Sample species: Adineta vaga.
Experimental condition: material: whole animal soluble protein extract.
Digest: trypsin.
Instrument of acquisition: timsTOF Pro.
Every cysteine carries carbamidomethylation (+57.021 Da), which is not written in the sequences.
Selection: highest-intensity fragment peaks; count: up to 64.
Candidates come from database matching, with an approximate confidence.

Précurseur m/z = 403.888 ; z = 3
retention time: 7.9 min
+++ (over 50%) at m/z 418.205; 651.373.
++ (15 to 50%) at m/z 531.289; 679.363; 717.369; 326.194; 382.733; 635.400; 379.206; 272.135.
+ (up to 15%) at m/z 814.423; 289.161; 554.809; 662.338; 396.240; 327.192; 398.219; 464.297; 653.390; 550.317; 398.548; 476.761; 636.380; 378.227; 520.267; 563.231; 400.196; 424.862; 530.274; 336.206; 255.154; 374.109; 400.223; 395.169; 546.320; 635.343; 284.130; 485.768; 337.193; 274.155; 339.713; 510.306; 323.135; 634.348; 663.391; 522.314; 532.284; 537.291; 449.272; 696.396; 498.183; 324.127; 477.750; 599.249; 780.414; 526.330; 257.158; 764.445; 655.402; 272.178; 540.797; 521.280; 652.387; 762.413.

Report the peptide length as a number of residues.
Its length is 9 residues.

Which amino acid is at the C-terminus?
R, arginine.

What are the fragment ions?
289.161 (y2 +NR), 418.205 (y3 +E), 531.289 (y4 +L), 717.369 (y5 +W), 814.423 (y6 +P), 485.768 (y7^2 +R), 396.240 (b3 +[-17.0265]-QKR), 679.363 (b5 +PW), 272.135 (y2-NH3), 400.196 (y3-H2O), 476.761 (y7-H2O^2), 378.227 (b3-H2O), 379.206 (b3-NH3), 662.338 (b5-NH3), 651.373 (a5), 398.219 (precursor-NH3^3)

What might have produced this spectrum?
[-17.0265]-QKRPWLENR - 0.99

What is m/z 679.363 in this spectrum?
The ion observed at m/z 679.363 is b5. It represents the first 5 residues (QKRPW), charge 1+.

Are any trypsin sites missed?
Missed sites: 1, after K2.